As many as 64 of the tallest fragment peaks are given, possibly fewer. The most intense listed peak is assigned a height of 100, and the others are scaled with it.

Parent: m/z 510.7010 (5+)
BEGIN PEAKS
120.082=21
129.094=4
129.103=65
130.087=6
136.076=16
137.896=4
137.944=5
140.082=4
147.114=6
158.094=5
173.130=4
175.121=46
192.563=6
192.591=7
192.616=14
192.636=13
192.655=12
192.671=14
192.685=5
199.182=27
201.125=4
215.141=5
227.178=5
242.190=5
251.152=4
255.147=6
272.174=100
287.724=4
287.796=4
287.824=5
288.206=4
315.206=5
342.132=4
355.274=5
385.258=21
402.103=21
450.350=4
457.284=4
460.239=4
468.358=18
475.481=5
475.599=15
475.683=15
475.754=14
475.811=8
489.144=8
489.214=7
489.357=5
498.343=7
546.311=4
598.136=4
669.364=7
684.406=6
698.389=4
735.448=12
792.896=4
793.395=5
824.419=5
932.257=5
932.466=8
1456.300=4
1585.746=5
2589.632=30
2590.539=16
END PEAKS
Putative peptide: ILKLPSFELLHKEM[+15.9949]LGGEIIPR
ID confidence: 0.90
Mods: oxidation on M14
Formula: C118H197N29O31S
Theoretical neutral mass: 2548.4451 Da
Mass error: +9.2 ppm
Matched intensity: 38%
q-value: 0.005
Matched peaks: 175.121 is y1 +R | 272.174 is y2 +P | 385.258 is y3 +I | 498.343 is y4 +I | 684.406 is y6 +GE | 227.178 is b2 +IL | 355.274 is b3 +K | 468.358 is b4 +L | 158.094 is y1-17 | 255.147 is y2-17 | 450.350 is b4-18 | 199.182 is a2 | 120.082 is F immonium

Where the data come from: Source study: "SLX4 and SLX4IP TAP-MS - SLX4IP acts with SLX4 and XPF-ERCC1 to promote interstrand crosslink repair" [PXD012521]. The sample under study is from Homo sapiens. Peptides were produced with trypsin as the protease. The fragmentation method was HCD, and the measurements were made on Q Exactive.